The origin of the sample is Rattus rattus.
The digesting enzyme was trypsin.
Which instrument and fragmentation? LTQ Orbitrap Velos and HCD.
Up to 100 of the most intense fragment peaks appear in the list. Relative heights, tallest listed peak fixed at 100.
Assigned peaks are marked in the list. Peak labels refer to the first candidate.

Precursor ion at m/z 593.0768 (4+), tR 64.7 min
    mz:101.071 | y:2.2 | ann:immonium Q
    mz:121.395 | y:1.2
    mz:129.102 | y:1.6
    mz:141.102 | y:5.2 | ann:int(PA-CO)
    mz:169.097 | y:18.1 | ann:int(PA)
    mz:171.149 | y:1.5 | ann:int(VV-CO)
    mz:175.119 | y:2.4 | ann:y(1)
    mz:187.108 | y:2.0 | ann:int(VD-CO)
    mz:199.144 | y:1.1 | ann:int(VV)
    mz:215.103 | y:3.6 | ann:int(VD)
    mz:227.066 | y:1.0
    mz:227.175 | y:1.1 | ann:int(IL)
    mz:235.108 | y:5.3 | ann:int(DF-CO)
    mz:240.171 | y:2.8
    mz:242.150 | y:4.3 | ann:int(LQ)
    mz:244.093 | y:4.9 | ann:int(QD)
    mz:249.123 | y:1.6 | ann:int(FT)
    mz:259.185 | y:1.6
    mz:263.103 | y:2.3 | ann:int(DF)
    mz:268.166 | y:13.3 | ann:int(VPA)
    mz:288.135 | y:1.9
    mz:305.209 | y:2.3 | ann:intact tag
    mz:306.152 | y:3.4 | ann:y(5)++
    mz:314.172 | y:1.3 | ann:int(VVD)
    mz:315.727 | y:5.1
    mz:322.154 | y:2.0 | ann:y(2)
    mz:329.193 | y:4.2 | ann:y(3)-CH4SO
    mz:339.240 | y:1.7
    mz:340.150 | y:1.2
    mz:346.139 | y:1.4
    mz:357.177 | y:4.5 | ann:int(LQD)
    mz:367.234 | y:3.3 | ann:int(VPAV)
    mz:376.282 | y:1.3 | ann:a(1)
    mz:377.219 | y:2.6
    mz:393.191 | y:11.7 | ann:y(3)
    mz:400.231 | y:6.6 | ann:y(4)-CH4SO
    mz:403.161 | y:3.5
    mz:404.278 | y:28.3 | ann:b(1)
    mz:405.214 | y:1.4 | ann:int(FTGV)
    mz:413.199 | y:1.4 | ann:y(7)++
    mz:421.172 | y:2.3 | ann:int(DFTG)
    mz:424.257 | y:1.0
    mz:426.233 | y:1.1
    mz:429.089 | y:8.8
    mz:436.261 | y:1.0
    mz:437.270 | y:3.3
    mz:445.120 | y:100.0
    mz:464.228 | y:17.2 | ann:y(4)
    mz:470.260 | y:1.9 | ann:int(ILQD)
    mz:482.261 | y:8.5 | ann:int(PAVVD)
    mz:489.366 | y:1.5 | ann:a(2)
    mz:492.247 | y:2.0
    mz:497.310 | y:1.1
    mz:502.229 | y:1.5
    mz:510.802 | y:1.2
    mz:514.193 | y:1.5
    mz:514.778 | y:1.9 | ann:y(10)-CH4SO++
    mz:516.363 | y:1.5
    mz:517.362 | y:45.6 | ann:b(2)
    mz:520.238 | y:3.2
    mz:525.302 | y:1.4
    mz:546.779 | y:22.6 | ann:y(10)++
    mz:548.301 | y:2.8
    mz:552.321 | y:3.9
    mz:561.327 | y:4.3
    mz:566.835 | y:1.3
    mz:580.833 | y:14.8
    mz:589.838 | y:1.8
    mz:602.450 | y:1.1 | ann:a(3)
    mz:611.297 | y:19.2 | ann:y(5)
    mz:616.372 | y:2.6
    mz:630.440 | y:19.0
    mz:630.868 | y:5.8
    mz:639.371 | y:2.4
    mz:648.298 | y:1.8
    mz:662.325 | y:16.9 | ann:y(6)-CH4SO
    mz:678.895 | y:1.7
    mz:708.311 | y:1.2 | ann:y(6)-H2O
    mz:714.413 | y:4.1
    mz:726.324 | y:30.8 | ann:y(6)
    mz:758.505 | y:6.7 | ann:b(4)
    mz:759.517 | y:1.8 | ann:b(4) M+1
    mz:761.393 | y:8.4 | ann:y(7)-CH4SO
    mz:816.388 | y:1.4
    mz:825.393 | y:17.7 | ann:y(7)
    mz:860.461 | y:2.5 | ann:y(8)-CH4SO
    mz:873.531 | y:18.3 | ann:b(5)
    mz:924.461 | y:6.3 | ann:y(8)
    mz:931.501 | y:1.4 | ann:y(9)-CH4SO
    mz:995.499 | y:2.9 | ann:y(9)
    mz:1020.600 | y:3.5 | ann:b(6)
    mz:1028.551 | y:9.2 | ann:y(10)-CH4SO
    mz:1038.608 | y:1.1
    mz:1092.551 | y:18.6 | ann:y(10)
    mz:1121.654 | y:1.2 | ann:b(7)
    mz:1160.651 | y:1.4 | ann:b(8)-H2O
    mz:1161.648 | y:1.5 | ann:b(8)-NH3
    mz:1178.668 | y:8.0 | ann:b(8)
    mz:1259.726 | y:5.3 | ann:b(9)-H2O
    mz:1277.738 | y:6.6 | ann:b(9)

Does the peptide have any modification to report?
Yes, the following: an iTRAQ 8-plex tag on the N-terminus and oxidation on M18.

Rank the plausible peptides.
(+304.21)-VILQDFTGVPAVVDFAAM(+15.99)R, 0.99